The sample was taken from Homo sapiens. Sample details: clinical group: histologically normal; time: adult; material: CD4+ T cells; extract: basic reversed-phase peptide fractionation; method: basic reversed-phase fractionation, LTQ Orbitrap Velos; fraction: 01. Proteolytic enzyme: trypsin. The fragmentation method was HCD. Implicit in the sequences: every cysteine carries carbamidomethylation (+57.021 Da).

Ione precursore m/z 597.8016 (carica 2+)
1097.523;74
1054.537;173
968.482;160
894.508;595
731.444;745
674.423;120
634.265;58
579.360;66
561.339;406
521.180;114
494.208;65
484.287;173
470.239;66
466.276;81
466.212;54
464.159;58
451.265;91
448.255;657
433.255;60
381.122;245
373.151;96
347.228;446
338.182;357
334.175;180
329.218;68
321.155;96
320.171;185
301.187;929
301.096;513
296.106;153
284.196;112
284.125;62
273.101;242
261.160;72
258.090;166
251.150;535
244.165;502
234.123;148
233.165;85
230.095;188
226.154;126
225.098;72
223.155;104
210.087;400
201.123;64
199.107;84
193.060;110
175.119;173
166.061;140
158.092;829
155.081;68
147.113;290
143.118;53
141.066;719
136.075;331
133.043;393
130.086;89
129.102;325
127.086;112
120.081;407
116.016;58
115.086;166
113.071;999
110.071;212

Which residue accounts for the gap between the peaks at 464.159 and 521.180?
Taking the difference yields 57.021, in agreement with glycine (G), residue mass 57.021.

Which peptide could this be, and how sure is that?
- (+43.01)-PCYGILFGPK - 99%

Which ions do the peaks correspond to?
m/z 113.071: a1
m/z 120.081: Imm-F
m/z 127.086: int GP-CO
m/z 129.102: y1-H2O
m/z 130.086: y1-NH3
m/z 133.043: Imm-C(cam)
m/z 136.075: Imm-Y
m/z 141.066: b1
m/z 147.113: y1
m/z 155.081: int GP
m/z 226.154: y2-H2O
m/z 233.165: int LF-CO
m/z 244.165: y2
m/z 261.160: int LF
m/z 273.101: a2
m/z 284.196: int GIL
m/z 301.096: b2
m/z 301.187: y3
m/z 334.175: int YGI
m/z 381.122: int CYG
m/z 448.255: y4
m/z 464.159: b3
m/z 494.208: int CYGI
m/z 521.180: b4
m/z 561.339: y5
m/z 634.265: b5
m/z 674.423: y6
m/z 731.444: y7
m/z 894.508: y8
m/z 1054.537: y9

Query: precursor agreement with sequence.
Computed m/z 597.8024, giving -1.4 ppm error.